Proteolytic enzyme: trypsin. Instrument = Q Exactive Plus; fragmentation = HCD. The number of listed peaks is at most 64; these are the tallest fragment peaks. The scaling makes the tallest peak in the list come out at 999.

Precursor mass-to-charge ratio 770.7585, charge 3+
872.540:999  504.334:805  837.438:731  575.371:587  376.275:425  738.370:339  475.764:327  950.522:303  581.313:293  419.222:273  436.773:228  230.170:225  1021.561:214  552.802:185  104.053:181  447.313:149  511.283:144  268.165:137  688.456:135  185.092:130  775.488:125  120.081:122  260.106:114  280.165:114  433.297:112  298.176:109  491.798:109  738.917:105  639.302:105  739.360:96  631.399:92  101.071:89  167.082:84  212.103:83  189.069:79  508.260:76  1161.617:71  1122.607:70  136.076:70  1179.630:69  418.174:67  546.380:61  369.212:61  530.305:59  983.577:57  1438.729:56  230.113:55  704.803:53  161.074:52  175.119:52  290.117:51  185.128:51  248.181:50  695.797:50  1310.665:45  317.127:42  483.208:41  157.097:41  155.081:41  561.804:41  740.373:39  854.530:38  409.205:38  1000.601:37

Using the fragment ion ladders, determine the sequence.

Neutral precursor mass: 2309.254 Da, from m/z 770.7585 at charge 3+.

The y series is read from the C-terminus and starts from water plus a proton (19.018):
y1 376.275: +357.257 = K(+229.16)
y2 447.313: +71.038 = A
y3 504.334: +57.021 = G
y4 575.371: +71.037 = A
y5 688.456: +113.085 = L/I
y6 775.488: +87.032 = S
y7 872.540: +97.052 = P
y8 1000.601: +128.061 = Q
Difference between MH+ and the last y ion: 1309.66 = a stretch of undetermined residues

b series, read from the N-terminus, beginning at a proton (1.007):
b2 508.260: +507.253 = a gap (could be D + Y, or F + M, or M + M(+15.99), after taking off the terminal +229.16, in either order)
b3 639.302: +131.042 = M
b4 738.370: +99.068 = V
b5 837.438: +99.068 = V
b6 950.522: +113.084 = L/I
b7 1021.561: +71.039 = A
b8 1122.607: +101.046 = T
b9 1179.630: +57.023 = G
b10 1310.665: +131.035 = M
b11 1438.729: +128.064 = Q

Sequence with mass gaps: (507.253 Da)MVVLATGMQPSLAGAK[TMT6plex]. Any L could be I.

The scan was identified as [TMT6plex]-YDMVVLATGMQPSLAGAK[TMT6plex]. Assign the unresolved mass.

507.253 = [TMT6plex]-YD (calculated 507.253)
Total: 2309.253 Da calculated, 2309.254 Da from the precursor.

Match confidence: high
Interpreted peaks: 101.071 -> immonium Q, 104.053 -> immonium M, 136.076 -> immonium Y, 157.097 -> internal PS-CO, 161.074 -> internal GM-CO, 167.082 -> internal PS-H2O, 185.092 -> internal PS, 185.128 -> internal LA, 189.069 -> internal GM, 212.103 -> internal ATG-H2O, 230.113 -> internal ATG, 230.170 -> intact tag, 260.106 -> internal MQ, 280.165 -> internal PSL-H2O, 290.117 -> internal TGM, 298.176 -> internal PSL, 317.127 -> internal GMQ, 369.212 -> internal PSLA, 376.275 -> y1, 418.174 -> internal TGMQ, 436.773 -> y7^2, 447.313 -> y2, 491.798 -> y8-H2O^2, 504.334 -> y3, 508.260 -> b2, 575.371 -> y4, 639.302 -> b3, 688.456 -> y5, 738.370 -> b4, 775.488 -> y6, 837.438 -> b5, 854.530 -> y7-H2O, 872.540 -> y7, 950.522 -> b6, 983.577 -> y8-NH3, 1000.601 -> y8, 1021.561 -> b7, 1122.607 -> b8, 1161.617 -> b9-H2O, 1179.630 -> b9, 1310.665 -> b10, 1438.729 -> b11